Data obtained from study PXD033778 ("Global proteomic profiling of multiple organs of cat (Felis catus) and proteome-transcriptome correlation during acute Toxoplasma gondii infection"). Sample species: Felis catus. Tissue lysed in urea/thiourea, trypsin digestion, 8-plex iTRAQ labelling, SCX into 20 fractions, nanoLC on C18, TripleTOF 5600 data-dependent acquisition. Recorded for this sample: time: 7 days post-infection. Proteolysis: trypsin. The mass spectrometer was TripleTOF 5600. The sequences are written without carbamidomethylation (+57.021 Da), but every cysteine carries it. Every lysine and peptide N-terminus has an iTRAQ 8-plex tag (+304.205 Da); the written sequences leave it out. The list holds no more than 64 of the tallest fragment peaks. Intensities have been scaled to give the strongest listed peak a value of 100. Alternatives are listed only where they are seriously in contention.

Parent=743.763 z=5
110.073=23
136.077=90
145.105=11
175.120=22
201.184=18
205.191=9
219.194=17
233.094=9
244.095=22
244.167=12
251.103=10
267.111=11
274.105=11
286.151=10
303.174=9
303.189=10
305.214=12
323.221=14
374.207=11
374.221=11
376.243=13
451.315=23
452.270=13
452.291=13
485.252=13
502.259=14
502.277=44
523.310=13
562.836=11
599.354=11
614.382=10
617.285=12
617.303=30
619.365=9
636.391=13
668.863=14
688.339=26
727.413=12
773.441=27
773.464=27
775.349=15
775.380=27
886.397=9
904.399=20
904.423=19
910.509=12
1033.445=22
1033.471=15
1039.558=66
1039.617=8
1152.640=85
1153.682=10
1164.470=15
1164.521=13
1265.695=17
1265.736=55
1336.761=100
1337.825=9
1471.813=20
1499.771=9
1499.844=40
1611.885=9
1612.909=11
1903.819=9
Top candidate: AFIHHELLAYLYSSADQSSLMEESADQAQR (very high)
PTMs: only the fixed ones; Elemental formula: C155[13C]7H248N43[15N]O54S; Share of listed intensity explained: 65%; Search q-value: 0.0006
Peaks accounted for:
110.07: imm H
136.08: imm Y
175.12: y1+
233.09: int(YS-H2O)
251.10: int(YS)
267.11: int(HE)
274.11: int(SAD)
286.15: y2-NH3+
303.17: y2+
305.21: intact tag
374.22: y3+
376.24: b1+
485.25: y4-NH3+
502.28: y4+
523.31: b2+
617.30: y5+
636.39: b3+
688.34: y6+
773.46: b4+
775.38: y7+
886.40: y8-H2O+
904.42: y8+
910.51: b5+
1033.45: y9+
1039.56: b6+
1152.64: b7+
1265.74: b8+
1336.76: b9+
1499.84: b10+
1612.91: b11+